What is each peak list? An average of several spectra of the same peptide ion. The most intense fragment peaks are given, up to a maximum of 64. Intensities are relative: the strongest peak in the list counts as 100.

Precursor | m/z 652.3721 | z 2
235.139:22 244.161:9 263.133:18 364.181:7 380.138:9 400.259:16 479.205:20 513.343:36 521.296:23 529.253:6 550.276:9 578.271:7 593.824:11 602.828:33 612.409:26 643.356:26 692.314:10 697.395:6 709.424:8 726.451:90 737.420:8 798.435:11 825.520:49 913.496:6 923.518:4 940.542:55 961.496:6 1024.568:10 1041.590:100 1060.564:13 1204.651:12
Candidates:
* VYTDVNVLRPK (99%)
Modified residues: none | Elemental formula: C59H98N16O17 | Backbone bonds with an ion: 9 of 10
Fragment matches: 1041.590 [y9]; 726.451 [y6]; 940.542 [y8]; 825.520 [y7]; 513.343 [y4]; 602.828 [y10++]; 612.409 [y5]; 643.356 [precursor-H2O++]; 521.296 [y9++]; 235.139 [a2]; 479.205 [b4]; 263.133 [b2]; 400.259 [y3]; 1060.564 [b9]; 1204.651 [y10]; 593.824 [y10-H2O++]; 692.314 [b6]; 1024.568 [y9-NH3]; 244.161 [y2]; 380.138 [internal YTD]; 550.276 [a5]; 709.424 [y6-NH3]; 578.271 [b5]; 364.181 [b3]; 923.518 [y8-NH3]

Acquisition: Sampled organism(s): Zea mays. Fragmentation method: CID.